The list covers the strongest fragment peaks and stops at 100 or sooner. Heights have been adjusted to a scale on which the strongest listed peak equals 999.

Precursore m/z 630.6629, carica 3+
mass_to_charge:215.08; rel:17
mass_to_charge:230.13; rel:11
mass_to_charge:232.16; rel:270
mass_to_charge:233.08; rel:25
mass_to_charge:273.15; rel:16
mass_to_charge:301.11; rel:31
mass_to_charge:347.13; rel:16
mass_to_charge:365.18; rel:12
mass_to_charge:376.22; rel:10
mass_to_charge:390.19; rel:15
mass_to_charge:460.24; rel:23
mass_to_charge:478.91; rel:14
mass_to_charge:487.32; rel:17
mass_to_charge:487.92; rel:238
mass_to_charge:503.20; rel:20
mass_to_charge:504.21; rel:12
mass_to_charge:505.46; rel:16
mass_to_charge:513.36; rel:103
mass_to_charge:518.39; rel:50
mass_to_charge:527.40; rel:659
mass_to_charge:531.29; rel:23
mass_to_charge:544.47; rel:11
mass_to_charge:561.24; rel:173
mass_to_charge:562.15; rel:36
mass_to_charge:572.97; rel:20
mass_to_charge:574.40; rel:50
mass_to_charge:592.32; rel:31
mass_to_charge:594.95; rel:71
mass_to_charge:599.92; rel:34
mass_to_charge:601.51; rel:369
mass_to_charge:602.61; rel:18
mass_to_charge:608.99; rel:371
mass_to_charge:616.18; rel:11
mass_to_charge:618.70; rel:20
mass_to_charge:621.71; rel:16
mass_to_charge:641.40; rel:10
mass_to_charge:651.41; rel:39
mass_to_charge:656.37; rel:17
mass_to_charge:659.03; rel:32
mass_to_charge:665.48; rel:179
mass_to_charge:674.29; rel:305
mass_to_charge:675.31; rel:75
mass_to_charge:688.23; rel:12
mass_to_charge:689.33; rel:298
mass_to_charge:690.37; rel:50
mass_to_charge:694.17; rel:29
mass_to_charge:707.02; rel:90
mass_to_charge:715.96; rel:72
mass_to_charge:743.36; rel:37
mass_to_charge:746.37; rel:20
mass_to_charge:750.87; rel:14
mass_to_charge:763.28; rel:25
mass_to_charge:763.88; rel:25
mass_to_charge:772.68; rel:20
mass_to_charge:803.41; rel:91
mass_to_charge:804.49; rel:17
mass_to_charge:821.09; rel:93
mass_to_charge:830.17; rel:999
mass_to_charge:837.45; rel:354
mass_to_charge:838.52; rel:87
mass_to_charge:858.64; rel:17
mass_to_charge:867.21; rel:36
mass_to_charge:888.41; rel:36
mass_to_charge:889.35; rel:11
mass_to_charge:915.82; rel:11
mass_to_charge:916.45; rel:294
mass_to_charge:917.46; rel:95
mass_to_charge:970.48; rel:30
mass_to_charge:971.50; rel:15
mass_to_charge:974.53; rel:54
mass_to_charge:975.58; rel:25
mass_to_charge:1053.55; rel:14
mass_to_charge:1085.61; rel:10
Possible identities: {"(tmt)-C(cam)LAN(deam)GGIHYITLDGR": "secure, 99%"}
Mods: a TMT 6/10/11-plex tag on the N-terminus, carbamidomethylation on C1 and deamidation on N4; Molecular formula: C79[13C]4H133N22[15N]O25S; Precursor error: +0.0 ppm; Share of listed intensity explained: 86%; Bonds covered: 11 of 14; Protein match: IgGFc-binding protein (FCGBP, Q9Y6R7); Species: Homo sapiens; Order not fixed by the main ion series: C1-A3, G14-R15
Annotation: 232.16 [y2], 460.24 [y4], 487.92 [y8(2+)], 518.39 [b8-H2O(2+)], 527.40 [b8(2+)], 561.24 [y5], 562.15 [y5 iso1], 574.40 [b3], 592.32 [y11-H2O(2+)], 599.92 [b9-H2O(2+)], 601.51 [y11(2+)], 608.99 [b9(2+)], 659.03 [y12(2+)], 665.48 [b10(2+)], 674.29 [y6], 675.31 [y6 iso1], 689.33 [b4], 690.37 [b4 iso1], 707.02 [b11-H2O(2+)], 715.96 [b11(2+)], 746.37 [b5], 772.68 [b12(2+)], 803.41 [b6], 804.49 [b6 iso1], 821.09 [b13-H2O(2+)], 830.17 [b13(2+)], 837.45 [y7], 838.52 [y7 iso1], 916.45 [b7], 917.46 [b7 iso1], 974.53 [y8], 975.58 [y8 iso1], 1053.55 [b8]

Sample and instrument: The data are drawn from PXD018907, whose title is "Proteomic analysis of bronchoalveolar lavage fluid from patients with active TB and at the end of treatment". The sample material stems from Homo sapiens. The sample: material: bronchoalveolar lavage fluid supernatant; mixed groups: active TB pretreatment and end of treatment in one TMT set; extract: albumin and IgG depleted, C18 StageTip fractionated peptides; fraction: fraction 4. Enzyme: trypsin. The fragmentation method was CID, and the measurements were made on Orbitrap Fusion Lumos. Expect fragment mass errors of up to 0.5 m/z.